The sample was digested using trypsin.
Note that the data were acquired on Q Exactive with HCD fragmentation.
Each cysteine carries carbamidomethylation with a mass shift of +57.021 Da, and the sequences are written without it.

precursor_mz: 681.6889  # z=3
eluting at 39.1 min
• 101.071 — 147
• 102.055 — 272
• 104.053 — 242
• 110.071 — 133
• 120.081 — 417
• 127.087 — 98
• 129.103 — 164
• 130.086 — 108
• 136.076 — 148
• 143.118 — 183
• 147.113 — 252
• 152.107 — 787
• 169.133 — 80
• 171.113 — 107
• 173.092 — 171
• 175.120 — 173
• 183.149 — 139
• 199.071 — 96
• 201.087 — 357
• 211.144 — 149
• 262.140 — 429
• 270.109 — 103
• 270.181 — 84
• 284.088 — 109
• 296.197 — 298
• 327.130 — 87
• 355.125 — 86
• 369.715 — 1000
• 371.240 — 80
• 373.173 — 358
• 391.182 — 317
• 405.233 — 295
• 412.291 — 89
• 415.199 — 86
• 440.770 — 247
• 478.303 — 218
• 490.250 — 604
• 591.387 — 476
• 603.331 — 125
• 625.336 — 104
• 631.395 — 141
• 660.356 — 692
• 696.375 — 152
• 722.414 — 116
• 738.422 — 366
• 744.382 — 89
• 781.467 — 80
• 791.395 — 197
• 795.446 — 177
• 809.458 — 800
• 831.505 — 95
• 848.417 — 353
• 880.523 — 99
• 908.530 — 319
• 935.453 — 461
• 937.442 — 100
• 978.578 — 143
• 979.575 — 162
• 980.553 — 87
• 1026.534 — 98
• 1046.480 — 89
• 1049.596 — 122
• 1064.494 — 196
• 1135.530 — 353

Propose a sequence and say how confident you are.
IPLAK[Crotonyl]M[Oxidation]AVAESGMGIVEDK
P(correct): 98%

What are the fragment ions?
102.06 -> immonium E | 104.05 -> immonium M | 129.10 -> y1-H2O | 130.09 -> y1-NH3 | 143.12 -> internal AV-CO | 147.11 -> y1 | 171.11 -> internal AV | 173.09 -> internal AE-CO | 183.15 -> a2 | 201.09 -> internal AE | 211.14 -> b2 | 262.14 -> y2 | 270.18 -> internal GIV | 296.20 -> b5²⁺ | 369.72 -> b6²⁺ | 373.17 -> y3-H2O | 391.18 -> y3 | 405.23 -> b7²⁺ | 415.20 -> internal AK[Crotonyl]M[Oxidation] | 478.30 -> internal PLAK[Crotonyl] | 490.25 -> y4 | 591.39 -> b5 | 603.33 -> y5 | 625.34 -> internal PLAK[Crotonyl]M[Oxidation] | 660.36 -> y6 | 696.38 -> internal PLAK[Crotonyl]M[Oxidation]A | 738.42 -> b6 | 781.47 -> a7 | 791.40 -> y7 | 809.46 -> b7 | 848.42 -> y8 | 908.53 -> b8 | 935.45 -> y9 | 1046.48 -> y10-H2O | 1064.49 -> y10 | 1135.53 -> y11

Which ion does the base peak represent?
Ion: b6²⁺. m/z: 369.715. Corresponds to the first 6 residues (IPLAKM), charge 2+.

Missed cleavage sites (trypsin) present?
No, none.

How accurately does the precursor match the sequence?
Computed m/z 681.6882, giving +1.0 ppm error.

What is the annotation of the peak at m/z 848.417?
m/z 848.417 is y8: the last 8 residues (GMGIVEDK), charge 1+.